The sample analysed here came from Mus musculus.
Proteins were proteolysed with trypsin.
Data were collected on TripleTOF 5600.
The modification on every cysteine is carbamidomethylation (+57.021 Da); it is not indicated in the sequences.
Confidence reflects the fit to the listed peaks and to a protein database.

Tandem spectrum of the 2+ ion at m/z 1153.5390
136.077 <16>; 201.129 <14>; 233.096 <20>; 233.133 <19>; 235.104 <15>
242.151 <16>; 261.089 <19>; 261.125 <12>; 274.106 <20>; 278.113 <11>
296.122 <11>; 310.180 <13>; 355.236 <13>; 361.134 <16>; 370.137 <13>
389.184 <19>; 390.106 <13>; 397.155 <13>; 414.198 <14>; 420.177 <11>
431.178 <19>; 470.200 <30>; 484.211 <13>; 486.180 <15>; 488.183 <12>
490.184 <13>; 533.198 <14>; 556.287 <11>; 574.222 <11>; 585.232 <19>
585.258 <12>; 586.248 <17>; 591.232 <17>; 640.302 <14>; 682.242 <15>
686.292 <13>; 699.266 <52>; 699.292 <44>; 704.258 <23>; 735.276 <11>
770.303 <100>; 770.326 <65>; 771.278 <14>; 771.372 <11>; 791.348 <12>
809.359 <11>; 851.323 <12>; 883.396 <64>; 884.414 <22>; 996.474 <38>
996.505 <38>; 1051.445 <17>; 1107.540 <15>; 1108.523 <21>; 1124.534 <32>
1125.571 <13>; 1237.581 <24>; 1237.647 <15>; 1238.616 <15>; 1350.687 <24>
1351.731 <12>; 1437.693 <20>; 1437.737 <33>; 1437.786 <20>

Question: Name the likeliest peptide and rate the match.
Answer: METSGESFSLLQLIANDCYK, confident

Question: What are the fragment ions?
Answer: Y immonium at 136.077, a2+ at 233.096, int SF at 235.104, b2+ at 261.089, y2+ at 310.180, int SGES at 361.134, int NDC at 390.106, int IAND at 414.198, y3+ at 470.200, b5-H2O+ at 488.183, y4+ at 585.232, y5-NH3+ at 682.242, y5+ at 699.266, b7-H2O+ at 704.258, y6+ at 770.303, b8-H2O+ at 851.323, y7+ at 883.396, y8+ at 996.474, b10-H2O+ at 1051.445, y9+ at 1124.534, y10+ at 1237.647, y11+ at 1350.687, y12+ at 1437.737

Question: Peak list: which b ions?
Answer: b2.

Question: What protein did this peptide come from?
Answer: Intraflagellar transport protein 56 (Ift56, Q8BS45), residues 454 to 473.

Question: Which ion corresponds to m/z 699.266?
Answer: m/z 699.266 corresponds to y5+, i.e. the last 5 residues (NDCYK), charge 1+.

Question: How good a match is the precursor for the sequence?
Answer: Calculated m/z 1153.5376 implies an error of +1.2 ppm.